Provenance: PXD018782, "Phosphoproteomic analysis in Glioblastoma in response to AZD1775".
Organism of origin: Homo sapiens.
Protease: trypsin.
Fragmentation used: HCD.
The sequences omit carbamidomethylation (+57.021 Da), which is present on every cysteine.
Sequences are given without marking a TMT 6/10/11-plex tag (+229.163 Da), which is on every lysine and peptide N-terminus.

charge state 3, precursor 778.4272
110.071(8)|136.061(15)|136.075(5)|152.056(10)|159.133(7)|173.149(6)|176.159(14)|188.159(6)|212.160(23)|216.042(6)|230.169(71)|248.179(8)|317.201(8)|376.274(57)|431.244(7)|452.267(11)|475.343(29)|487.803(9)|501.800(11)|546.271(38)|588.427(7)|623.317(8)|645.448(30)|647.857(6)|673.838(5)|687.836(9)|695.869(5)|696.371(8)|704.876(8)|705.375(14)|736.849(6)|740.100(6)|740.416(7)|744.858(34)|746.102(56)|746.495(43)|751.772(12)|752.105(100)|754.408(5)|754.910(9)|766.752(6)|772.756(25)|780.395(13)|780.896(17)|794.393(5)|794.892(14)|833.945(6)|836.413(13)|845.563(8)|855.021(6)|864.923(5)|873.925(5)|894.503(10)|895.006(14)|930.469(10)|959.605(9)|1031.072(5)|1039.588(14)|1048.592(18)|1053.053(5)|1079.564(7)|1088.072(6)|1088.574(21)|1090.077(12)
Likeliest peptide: SNDKVY(ph)ENVTGLVK (near certain, 99%)
Modified residues: phosphorylation on Y6 | Formula: C92[13C]12H173N21[15N]3O33P | Calculated monoisotopic mass: 2332.2648 Da | Precursor mass error: -2.2 ppm | Explained intensity: 45% | Bond coverage: 13 of 13 | Stretches of unproven order: none
What each peak is: 376.274 -> y1; 475.343 -> y2; 588.427 -> y3; 645.448 -> y4; 746.495 -> y5; 845.563 -> y6; 959.605 -> y7; 894.503 -> y11 2+; 317.201 -> b1; 431.244 -> b2; 546.271 -> b3; 452.267 -> b4 2+; 501.800 -> b5 2+; 623.317 -> b6 2+; 687.836 -> b7 2+; 744.858 -> b8 2+; 794.393 -> b9 2+; 772.756 -> precursor-NH3 3+; 136.075 -> imm(Y); 216.042 -> imm(Y(ph)); 230.169 -> cleaved tag; 895.006 -> y11 2+ 13C